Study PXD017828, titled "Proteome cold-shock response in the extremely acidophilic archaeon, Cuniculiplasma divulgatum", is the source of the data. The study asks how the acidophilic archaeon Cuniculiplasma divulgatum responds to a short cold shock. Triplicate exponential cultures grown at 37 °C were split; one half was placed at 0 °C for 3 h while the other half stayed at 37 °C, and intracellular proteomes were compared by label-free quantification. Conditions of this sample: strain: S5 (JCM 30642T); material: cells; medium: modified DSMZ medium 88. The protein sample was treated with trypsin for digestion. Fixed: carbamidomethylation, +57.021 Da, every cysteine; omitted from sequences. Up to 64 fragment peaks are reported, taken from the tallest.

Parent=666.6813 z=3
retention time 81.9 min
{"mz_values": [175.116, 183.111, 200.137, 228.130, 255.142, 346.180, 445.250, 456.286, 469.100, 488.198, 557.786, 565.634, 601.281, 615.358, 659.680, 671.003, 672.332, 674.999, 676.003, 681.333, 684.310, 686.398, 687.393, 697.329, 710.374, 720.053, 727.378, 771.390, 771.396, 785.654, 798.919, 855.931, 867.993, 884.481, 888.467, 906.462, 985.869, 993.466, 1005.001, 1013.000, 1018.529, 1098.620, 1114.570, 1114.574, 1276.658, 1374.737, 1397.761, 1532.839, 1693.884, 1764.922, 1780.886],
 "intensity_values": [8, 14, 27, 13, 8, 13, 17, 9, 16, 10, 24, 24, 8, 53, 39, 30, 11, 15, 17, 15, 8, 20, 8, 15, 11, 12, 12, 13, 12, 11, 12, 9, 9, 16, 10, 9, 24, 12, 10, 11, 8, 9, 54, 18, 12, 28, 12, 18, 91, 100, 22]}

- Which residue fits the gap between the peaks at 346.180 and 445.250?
  A gap of 99.070 fits valine (V), residue mass 99.068.

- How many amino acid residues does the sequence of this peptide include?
  Residues: 20.

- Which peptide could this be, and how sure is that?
  DGSEVIGLLPEAMAGLVGNR
Estimated probability: 99%
Lower-ranked matches: n/a

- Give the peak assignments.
  1114.570 is y11, 615.358 is y6, 557.786 is y11 2+, 686.398 is y7, 445.250 is y4, 884.481 is b9, 771.390 is b8, 346.180 is y3, 1397.761 is y14, 888.467 is y9, 488.198 is b5, 601.281 is b6, 175.116 is y1

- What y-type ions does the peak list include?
  y1, y3, y4, y6, y7, y9, y11 and y14.